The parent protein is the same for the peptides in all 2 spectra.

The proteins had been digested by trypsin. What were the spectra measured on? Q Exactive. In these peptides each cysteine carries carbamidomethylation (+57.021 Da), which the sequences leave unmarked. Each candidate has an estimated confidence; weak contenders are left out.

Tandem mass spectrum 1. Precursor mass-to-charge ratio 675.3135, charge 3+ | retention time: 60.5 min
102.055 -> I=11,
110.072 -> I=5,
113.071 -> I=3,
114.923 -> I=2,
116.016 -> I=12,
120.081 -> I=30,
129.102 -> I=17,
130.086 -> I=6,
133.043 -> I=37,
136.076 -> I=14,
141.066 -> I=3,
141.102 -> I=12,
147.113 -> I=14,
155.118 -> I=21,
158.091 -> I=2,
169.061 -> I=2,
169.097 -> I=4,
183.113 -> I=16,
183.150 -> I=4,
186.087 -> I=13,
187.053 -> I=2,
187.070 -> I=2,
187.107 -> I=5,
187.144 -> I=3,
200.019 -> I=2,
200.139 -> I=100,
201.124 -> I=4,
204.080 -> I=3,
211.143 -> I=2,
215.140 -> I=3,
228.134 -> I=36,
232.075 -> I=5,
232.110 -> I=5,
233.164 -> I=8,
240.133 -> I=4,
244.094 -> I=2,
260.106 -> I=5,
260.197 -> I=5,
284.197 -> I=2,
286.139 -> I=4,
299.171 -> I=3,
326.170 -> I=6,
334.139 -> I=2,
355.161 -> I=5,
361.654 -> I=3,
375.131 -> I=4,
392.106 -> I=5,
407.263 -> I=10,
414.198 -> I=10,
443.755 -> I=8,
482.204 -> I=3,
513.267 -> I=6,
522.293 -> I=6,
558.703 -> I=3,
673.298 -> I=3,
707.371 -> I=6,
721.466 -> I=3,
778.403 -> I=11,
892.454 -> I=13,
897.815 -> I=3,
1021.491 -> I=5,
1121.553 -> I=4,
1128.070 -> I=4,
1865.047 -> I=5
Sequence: NIADVCACVENANADFIK
Chance of being right: 99%
Lower-ranked matches: nothing close
What each peak is: 102.055 = imm. E | 120.081 = imm. F | 129.102 = y1-H2O | 130.086 = y1-NH3 | 133.043 = imm. C(cam) | 147.113 = y1 | 158.091 = NA-CO internal | 186.087 = NA internal | 187.070 = AD internal | 200.139 = a2 | 204.080 = CA-CO internal | 228.134 = b2 | 232.075 = CA internal | 232.110 = VC-CO internal | 244.094 = EN internal | 260.106 = VC internal | 260.197 = y2 | 286.139 = ADV internal | 299.171 = b3 | 334.139 = ADF internal | 375.131 = DVC internal | 392.106 = CAC internal | 407.263 = y3 | 414.198 = b4 | 513.267 = b5 | 522.293 = y4 | 673.298 = b6 | 707.371 = y6 | 778.403 = y7 | 892.454 = y8 | 1021.491 = y9

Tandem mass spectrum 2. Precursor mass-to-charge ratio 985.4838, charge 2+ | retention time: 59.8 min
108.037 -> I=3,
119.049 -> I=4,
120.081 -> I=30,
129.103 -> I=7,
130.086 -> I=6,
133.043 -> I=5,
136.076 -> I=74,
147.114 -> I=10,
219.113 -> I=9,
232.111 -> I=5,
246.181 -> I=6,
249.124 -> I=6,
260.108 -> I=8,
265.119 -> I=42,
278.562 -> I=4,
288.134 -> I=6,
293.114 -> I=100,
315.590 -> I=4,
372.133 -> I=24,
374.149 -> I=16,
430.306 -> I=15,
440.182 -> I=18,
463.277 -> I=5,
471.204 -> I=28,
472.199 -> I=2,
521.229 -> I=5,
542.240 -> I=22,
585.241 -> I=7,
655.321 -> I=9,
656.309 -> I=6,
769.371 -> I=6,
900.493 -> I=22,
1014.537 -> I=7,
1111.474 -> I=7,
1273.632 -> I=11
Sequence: YEFASVCVNPCNVAIVK
Chance of being right: 99%
Lower-ranked matches: nothing close
What each peak is: 120.081 = imm. F | 129.103 = y1-H2O | 130.086 = y1-NH3 | 133.043 = imm. C(cam) | 136.076 = imm. Y | 147.114 = y1 | 219.113 = FA internal | 232.111 = VC-CO internal | 246.181 = y2 | 260.108 = VC internal | 265.119 = a2 | 293.114 = b2 | 372.133 = NPC internal | 374.149 = CVN internal | 430.306 = y4 | 440.182 = b3 | 471.204 = CVNP internal | 542.240 = PCNVA internal | 655.321 = PCNVAI internal | 900.493 = y8 | 1014.537 = y9 | 1273.632 = y11

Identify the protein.
Deoxyribose-phosphate aldolase (deoC, A0A0B7GYM3, Treponema phagedenis).

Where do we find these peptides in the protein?
YEFASVCVNPCNVAIVK (31-47), NIADVCACVENANADFIK (136-153).

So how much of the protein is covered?
35 of 215 residues (16%).